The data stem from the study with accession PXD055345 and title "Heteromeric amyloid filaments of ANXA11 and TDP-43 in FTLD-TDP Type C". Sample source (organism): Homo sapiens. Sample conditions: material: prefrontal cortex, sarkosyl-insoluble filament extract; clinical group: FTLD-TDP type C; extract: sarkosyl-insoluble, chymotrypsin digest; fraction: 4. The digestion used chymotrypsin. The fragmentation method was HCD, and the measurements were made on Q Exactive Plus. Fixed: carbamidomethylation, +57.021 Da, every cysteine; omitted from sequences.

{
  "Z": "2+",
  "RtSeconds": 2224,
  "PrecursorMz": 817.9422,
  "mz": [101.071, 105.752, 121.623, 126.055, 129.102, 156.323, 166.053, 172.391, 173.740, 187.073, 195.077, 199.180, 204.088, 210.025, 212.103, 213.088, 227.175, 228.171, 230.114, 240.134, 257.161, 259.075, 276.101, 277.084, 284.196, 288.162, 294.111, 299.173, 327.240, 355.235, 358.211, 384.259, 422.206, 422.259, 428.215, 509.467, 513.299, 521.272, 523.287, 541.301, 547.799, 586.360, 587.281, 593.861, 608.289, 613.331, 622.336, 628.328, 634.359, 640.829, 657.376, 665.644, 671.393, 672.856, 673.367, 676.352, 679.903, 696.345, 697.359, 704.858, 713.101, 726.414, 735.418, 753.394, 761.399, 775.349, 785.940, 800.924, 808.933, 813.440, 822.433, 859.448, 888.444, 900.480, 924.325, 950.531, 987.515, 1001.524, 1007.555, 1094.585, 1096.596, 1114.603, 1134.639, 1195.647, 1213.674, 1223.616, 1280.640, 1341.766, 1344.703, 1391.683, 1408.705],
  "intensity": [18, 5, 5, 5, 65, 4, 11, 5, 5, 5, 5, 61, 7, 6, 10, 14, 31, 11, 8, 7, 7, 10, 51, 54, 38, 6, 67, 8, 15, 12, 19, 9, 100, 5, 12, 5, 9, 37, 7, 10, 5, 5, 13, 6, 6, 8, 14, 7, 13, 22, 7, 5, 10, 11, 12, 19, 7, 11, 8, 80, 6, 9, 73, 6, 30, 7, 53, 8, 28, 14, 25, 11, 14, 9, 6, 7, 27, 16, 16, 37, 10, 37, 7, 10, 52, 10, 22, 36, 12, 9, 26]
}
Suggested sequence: LLGAGESGKSTIVKQM(+15.99)
Posterior probability: 99%
Theoretical neutral mass: 1633.8709 Da
Mass error: -0.6 ppm
Explained intensity: 78%
Bond coverage: 15 of 15
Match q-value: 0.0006
Neutral mass: 1633.870 Da
Peptide ends: one end was not made by the enzyme
Order taken from the database: none
Interpreted peaks: 422.206 = y3, 704.858 = y14(2+), 735.418 = y6, 294.111 = y2, 199.180 = a2, 277.084 = y2-17, 785.940 = p-64(2+), 1213.674 = b13, 276.101 = y2-18, 284.196 = b3, 521.272 = y4, 1114.603 = b12, 1094.585 = y10, 1341.766 = b14, 227.175 = b2, 761.399 = y15(2+), 808.933 = p-18(2+), 1408.705 = y14, 822.433 = y7, 1280.640 = y12, 640.829 = y12(2+), 358.211 = y3-64, 676.352 = y13(2+), 101.071 = Imm-Q, 1007.555 = y9, 1001.524 = b11, 327.240 = a4, 813.440 = b9, 634.359 = y5, 355.235 = b4, 1344.703 = y14-64, 672.856 = y14-64(2+), 228.171 = internal-VK, 696.345 = y14-17(2+), 166.053 = y1, 1223.616 = y11, 541.301 = b6, 1096.596 = b12-18, 1195.647 = b13-18, 671.393 = b14(2+), 726.414 = b15-18(2+), 900.480 = b10, 1391.683 = y14-17, 513.299 = a6, 230.114 = y2-64, 299.173 = internal-LGAG, 257.161 = internal-KQ, 628.328 = b7, 950.531 = y8, 523.287 = b6-18, 187.073 = internal-GE, 547.799 = y10(2+)